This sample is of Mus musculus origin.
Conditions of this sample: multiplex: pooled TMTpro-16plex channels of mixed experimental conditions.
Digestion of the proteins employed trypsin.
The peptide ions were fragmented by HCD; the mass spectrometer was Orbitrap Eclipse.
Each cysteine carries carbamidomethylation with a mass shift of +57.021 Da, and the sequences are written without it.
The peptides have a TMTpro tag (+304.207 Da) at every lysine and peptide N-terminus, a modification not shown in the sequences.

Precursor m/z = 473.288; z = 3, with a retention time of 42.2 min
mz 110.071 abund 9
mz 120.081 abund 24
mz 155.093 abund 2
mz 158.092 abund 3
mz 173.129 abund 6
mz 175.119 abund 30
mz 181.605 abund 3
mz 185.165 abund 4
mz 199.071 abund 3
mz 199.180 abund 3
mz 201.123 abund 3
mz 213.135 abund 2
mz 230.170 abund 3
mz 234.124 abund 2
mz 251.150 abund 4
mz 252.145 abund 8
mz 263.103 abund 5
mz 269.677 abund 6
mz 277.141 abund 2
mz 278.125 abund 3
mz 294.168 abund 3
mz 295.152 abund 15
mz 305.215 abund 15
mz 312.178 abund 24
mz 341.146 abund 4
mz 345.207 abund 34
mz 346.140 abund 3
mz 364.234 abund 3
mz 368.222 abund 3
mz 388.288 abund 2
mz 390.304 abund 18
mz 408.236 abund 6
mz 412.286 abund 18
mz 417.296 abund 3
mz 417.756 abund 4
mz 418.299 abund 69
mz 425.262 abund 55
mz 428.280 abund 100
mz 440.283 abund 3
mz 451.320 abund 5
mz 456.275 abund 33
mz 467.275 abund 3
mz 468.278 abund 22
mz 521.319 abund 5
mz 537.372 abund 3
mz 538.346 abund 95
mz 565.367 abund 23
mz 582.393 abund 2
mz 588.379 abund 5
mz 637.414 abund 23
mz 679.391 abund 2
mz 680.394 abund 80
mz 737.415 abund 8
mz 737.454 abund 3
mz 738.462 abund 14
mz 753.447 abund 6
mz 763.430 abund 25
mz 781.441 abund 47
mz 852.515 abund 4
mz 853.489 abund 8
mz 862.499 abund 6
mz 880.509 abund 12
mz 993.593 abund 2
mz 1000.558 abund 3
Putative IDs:
1. IFDTVIIHR | 99%
Theoretical neutral mass: 1416.8414 Da
Cleavages seen: 8 of 8
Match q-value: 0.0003
Protein's organism: Mus musculus
Observed mass: 1416.842 Da
Marked peaks:
mz 110.071 abund 9 = imm. H
mz 120.081 abund 24 = imm. F
mz 155.093 abund 2 = ?
mz 158.092 abund 3 = y1-NH3
mz 173.129 abund 6 = internal TV-CO
mz 175.119 abund 30 = y1
mz 181.605 abund 3 = ?
mz 185.165 abund 4 = ?
mz 199.071 abund 3 = ?
mz 199.180 abund 3 = ?
mz 201.123 abund 3 = internal TV
mz 213.135 abund 2 = y3++
mz 230.170 abund 3 = ?
mz 234.124 abund 2 = ?
mz 251.150 abund 4 = internal IH
mz 252.145 abund 8 = ?
mz 263.103 abund 5 = internal FD
mz 269.677 abund 6 = y4++
mz 277.141 abund 2 = ?
mz 278.125 abund 3 = ?
mz 294.168 abund 3 = y2-H2O
mz 295.152 abund 15 = y2-NH3
mz 305.215 abund 15 = tag ion
mz 312.178 abund 24 = y2
mz 341.146 abund 4 = ?
mz 345.207 abund 34 = ?
mz 346.140 abund 3 = ?
mz 364.234 abund 3 = internal IIH
mz 368.222 abund 3 = ?
mz 388.288 abund 2 = ?
mz 390.304 abund 18 = a1
mz 408.236 abund 6 = y3-NH3
mz 412.286 abund 18 = ?
mz 417.296 abund 3 = ?
mz 417.756 abund 4 = ?
mz 418.299 abund 69 = b1
mz 425.262 abund 55 = y3
mz 428.280 abund 100 = ?
mz 440.283 abund 3 = ?
mz 451.320 abund 5 = ?
mz 456.275 abund 33 = ?
mz 467.275 abund 3 = ?
mz 468.278 abund 22 = ?
mz 521.319 abund 5 = y4-NH3
mz 537.372 abund 3 = a2
mz 538.346 abund 95 = y4
mz 565.367 abund 23 = b2
mz 582.393 abund 2 = ?
mz 588.379 abund 5 = ?
mz 637.414 abund 23 = y5
mz 679.391 abund 2 = ?
mz 680.394 abund 80 = b3
mz 737.415 abund 8 = ?
mz 737.454 abund 3 = ?
mz 738.462 abund 14 = y6
mz 753.447 abund 6 = a4
mz 763.430 abund 25 = b4-H2O
mz 781.441 abund 47 = b4
mz 852.515 abund 4 = a5
mz 853.489 abund 8 = y7
mz 862.499 abund 6 = b5-H2O
mz 880.509 abund 12 = b5
mz 993.593 abund 2 = b6
mz 1000.558 abund 3 = y8